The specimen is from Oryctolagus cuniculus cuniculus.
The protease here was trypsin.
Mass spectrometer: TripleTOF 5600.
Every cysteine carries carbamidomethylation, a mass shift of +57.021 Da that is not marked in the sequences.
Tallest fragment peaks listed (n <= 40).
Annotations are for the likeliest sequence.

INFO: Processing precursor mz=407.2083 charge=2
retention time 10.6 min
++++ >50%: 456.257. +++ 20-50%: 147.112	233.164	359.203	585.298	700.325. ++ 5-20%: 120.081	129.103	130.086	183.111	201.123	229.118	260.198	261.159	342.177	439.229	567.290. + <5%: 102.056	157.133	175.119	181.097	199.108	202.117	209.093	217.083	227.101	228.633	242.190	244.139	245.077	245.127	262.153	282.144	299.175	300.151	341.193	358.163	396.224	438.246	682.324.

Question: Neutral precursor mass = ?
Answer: By the relation M = (m/z − 1.00728) × 2, M is 812.402 Da.

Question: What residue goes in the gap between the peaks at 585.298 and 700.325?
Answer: The gap comes to 115.027. The residue that fits is aspartate (D), residue mass 115.027.

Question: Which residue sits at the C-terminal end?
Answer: R (arginine).

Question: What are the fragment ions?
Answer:
102.056  E immonium
175.119  y1+
199.108  EP-CO internal
201.123  a2+
209.093  EP-H2O internal
217.083  DE-CO internal
227.101  EP internal
228.633  y4++
229.118  b2+
244.139  y2-H2O+
245.077  DE internal
245.127  y2-NH3+
262.153  y2+
282.144  PPS internal
341.193  y3-H2O+
342.177  y3-NH3+
358.163  b3+
359.203  y3+
438.246  y4-H2O+
439.229  y4-NH3+
456.257  y4+
567.290  y5-H2O+
585.298  y5+
682.324  y6-H2O+
700.325  y6+

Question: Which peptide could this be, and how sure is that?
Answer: LDEPPSR, 0.99

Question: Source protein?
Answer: Solute carrier family 2, facilitated glucose transporter member 3 (SLC2A3, Q9XSC2), residues 50 to 56 (shared; other genes: 1).

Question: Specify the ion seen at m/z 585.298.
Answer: The signal at m/z 585.298 corresponds to y5+, namely the last 5 residues (EPPSR), charge 1+.

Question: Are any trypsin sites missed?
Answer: Zero missed sites.

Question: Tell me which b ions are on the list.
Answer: b2 and b3.